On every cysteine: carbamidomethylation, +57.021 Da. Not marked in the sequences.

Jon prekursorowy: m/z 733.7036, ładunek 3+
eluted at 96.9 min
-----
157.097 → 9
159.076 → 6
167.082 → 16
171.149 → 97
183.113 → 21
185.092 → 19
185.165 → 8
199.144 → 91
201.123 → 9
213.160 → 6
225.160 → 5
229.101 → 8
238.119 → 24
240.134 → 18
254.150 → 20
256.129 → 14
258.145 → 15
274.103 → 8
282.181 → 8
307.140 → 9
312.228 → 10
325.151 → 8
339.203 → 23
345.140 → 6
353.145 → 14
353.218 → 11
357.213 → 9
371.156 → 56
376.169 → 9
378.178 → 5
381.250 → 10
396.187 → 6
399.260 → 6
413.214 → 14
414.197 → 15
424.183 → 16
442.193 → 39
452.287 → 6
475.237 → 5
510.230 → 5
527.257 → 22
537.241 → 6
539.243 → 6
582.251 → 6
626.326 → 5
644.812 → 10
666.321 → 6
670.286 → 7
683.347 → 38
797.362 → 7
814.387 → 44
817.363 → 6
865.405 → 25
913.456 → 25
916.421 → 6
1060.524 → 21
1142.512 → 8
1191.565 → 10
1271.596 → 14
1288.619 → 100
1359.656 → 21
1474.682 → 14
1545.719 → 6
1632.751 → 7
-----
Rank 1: VVISAPSADAPMFVMGVNHEK (confidence 99%)
Molecular formula: C97H155N25O29S2
Theoretical neutral mass: 2198.0864 Da
Share of listed intensity explained: 82%
Precursor neutral mass: 2198.089 Da
Annotation: GV internal (157.097), SA internal (159.076), PS-H2O internal (167.082), a2 (171.149), IS-H2O internal (183.113), PS internal (185.092), VI-CO internal (185.165), b2 (199.144), IS internal (201.123), VI internal (213.160), PM internal (229.101), SAP-H2O internal (238.119), SAP internal (256.129), y2-H2O (258.145), SAD internal (274.103), b3 (312.228), SADA internal (345.140), PSAD internal (371.156), PMF internal (376.169), b4-H2O (381.250), y3-NH3 (396.187), b4 (399.260), y3 (413.214), PSADA internal (442.193), b5-H2O (452.287), PMFV internal (475.237), y4-NH3 (510.230), y4 (527.257), PSADAP internal (539.243), y5 (626.326), y11^2 (644.812), y6-NH3 (666.321), y6 (683.347), y7-NH3 (797.362), y7 (814.387), y16^2 (865.405), y8 (913.456), y9 (1060.524), y10 (1191.565), y11-NH3 (1271.596), y11 (1288.619), y12 (1359.656), y13 (1474.682), y14 (1545.719), y15 (1632.751)

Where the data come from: Sample species: Dicentrarchus labrax. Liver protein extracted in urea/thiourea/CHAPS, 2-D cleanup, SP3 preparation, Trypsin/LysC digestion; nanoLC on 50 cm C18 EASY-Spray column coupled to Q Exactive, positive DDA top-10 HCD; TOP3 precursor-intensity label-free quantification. Recorded for this sample: material: liver; time: 85 days of feeding. Proteolytic enzyme: trypsin. Data acquired on Q Exactive.